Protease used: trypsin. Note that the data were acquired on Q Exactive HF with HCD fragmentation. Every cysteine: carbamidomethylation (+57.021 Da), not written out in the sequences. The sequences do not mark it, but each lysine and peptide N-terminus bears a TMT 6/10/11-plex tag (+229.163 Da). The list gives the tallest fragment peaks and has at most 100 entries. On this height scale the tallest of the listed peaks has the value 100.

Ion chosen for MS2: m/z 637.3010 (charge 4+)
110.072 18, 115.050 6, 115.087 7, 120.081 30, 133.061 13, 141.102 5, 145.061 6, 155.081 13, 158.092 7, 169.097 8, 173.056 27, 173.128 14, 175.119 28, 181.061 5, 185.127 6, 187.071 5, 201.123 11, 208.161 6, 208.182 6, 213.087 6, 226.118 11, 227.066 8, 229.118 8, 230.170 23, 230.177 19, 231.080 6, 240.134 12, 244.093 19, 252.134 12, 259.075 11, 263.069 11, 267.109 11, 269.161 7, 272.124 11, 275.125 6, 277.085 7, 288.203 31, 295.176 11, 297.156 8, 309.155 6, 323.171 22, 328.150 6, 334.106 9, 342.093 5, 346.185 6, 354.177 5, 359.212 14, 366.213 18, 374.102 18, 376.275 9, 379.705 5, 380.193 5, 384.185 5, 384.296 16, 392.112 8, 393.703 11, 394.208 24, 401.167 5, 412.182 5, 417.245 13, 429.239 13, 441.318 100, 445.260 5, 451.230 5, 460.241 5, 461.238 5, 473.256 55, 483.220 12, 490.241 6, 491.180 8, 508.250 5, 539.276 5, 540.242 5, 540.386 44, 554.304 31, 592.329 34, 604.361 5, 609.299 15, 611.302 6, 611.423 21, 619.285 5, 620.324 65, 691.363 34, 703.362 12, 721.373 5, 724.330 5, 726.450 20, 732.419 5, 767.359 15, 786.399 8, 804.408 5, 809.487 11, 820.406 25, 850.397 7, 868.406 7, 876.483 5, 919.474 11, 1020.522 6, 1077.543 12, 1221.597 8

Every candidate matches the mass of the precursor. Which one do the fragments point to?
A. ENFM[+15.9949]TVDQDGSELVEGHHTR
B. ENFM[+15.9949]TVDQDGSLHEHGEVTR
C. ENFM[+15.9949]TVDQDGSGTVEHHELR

Select C (ENFM[+15.9949]TVDQDGSGTVEHHELR). Count the b and y ions that match: 10 for A, 10 for B and 19 for C.

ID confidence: 99%
Identified fragments:
175.119 y1
288.203 y2
417.245 y3
554.304 y4
691.363 y5
346.185 y5 2+
820.406 y6
919.474 y7
460.241 y7 2+
1020.522 y8
1077.543 y9
539.276 y9 2+
1221.597 y11
611.302 y11 2+
359.212 b1
473.256 b2
620.324 b3
767.359 b4
868.406 b5
158.092 y1-NH3
724.330 y13-NH3 2+
703.362 b4-CH4SO
804.408 b5-CH4SO
850.397 b5-H2O
445.260 a2
592.329 a3
380.193 int HEL
110.072 immonium H
120.081 immonium F
230.170 tag ion